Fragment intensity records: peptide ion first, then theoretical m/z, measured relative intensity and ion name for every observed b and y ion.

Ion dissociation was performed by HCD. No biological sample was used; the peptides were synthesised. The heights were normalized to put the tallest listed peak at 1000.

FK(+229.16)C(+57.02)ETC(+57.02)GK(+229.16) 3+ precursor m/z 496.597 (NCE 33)
[253.170, 30] <b2^2>
[297.168, 240] <y3^2>
[333.186, 280] <b3^2>
[347.691, 80] <y4^2>
[376.276, 150] <y1>
[397.707, 110] <b4^2>
[433.297, 1000] <y2>
[448.231, 80] <b5^2>
[505.334, 800] <b2>
[528.246, 20] <b6^2>
[593.328, 930] <y3>
[665.364, 140] <b3>
[670.857, 50] <y7^2>
[694.376, 610] <y4>
[794.407, 150] <b4>
[823.418, 80] <y5>
[895.455, 70] <b5>

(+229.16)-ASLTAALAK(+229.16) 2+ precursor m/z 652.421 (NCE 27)
[301.207, 810] <b1>
[376.276, 1000] <y1>
[388.239, 380] <b2>
[447.313, 770] <y2>
[501.323, 750] <b3>
[560.397, 530] <y3>
[602.371, 520] <b4>
[631.434, 570] <y4>
[673.408, 590] <b5>
[702.471, 570] <y5>
[744.445, 670] <b6>
[803.519, 610] <y6>
[857.529, 590] <b7>
[916.603, 110] <y7>
[928.567, 370] <b8>
[1003.635, 410] <y8>

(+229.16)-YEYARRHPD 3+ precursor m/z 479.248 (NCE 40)
[231.098, 1000] <y2>
[368.156, 60] <y3>
[393.234, 320] <b1>
[456.742, 90] <b5^2>
[457.733, 160] <y7^2>
[522.276, 450] <b2>
[524.258, 70] <y4>
[534.793, 160] <b6^2>
[685.339, 140] <b3>
[756.377, 50] <b4>
[912.478, 60] <b5>

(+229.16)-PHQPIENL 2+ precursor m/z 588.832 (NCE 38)
[132.102, 50] <y1>
[246.145, 70] <y2>
[345.200, 300] <b4^2>
[375.187, 10] <y3>
[401.742, 170] <b5^2>
[464.282, 500] <b2>
[466.264, 90] <b6^2>
[523.285, 20] <b7^2>
[585.324, 30] <y5>
[592.340, 1000] <b3>
[689.393, 50] <b4>
[802.477, 70] <b5>
[931.520, 50] <b6>

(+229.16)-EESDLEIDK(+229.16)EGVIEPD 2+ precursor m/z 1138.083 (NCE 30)
[134.045, 10] <y1>
[231.098, 70] <y2>
[359.213, 50] <b1>
[360.140, 10] <y3>
[488.255, 50] <b2>
[690.314, 150] <b4>
[759.409, 40] <b9^2>
[803.398, 40] <b5>
[823.930, 140] <b10^2>
[852.441, 110] <b11^2>
[901.975, 370] <b12^2>
[932.441, 70] <b6>
[958.517, 370] <b13^2>
[1023.038, 1000] <b14^2>
[1045.525, 30] <b7>
[1071.565, 30] <b15^2>
[1115.615, 80] <y8>
[1160.552, 150] <b8>
[1230.641, 30] <y9>
[1343.726, 20] <y10>
[1472.768, 10] <y11>
[1585.852, 20] <y12>